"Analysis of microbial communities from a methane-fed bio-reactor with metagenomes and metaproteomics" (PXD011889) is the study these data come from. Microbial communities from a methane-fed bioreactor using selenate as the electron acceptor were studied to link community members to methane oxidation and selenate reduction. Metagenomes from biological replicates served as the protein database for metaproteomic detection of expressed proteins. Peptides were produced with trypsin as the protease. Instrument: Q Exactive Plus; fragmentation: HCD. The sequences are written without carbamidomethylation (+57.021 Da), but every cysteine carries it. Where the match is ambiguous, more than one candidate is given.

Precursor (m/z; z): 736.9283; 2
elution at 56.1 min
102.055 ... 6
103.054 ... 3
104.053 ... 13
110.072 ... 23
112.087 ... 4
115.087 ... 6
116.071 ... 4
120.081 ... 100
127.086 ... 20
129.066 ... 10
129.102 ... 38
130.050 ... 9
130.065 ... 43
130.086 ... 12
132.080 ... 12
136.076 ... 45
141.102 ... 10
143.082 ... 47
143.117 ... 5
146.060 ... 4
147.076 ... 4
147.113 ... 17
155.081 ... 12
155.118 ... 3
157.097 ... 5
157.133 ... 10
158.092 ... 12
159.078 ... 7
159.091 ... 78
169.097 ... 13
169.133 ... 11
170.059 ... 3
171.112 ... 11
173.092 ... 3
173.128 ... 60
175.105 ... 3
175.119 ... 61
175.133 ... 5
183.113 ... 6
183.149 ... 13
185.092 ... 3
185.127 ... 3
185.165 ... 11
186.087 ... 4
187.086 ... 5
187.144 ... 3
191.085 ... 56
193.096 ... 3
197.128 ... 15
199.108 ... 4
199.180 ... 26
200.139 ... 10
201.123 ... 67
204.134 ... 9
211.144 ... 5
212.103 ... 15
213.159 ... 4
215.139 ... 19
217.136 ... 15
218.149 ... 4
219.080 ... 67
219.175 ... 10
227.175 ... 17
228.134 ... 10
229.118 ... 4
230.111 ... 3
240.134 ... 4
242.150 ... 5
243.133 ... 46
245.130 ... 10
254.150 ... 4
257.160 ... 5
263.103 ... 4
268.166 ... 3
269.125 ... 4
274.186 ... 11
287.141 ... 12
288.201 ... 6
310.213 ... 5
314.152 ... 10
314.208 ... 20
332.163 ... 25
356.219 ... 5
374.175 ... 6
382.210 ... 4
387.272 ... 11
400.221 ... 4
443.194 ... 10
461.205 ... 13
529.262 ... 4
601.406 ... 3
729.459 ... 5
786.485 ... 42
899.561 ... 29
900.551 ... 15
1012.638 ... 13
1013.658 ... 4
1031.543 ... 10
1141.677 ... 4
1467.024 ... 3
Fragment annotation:
imm. E	102.06
imm. M	104.05
imm. R-NH3	112.09
b2-CH4SO	155.08
y1-NH3	158.09
y1	175.12
a2	191.09
b2	219.08
y2-NH3	257.16
b3-CH4SO	268.17
y2	274.19
b3-H2O	314.15
b3	332.16
internal LEL	356.22
y3	387.27
internal IGQT	400.22
b4-H2O	443.19
b4	461.21
y5	601.41
y6	729.46
y7	786.49
y8	899.56
y9	1012.64
y10	1141.68
Possible sequences:
1. AM(ox)LELIGQTLLVR (almost certain, 99%)
Bonds covered: 10 of 12
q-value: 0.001
Order not shown by the fragments: A1-M2, T9-L10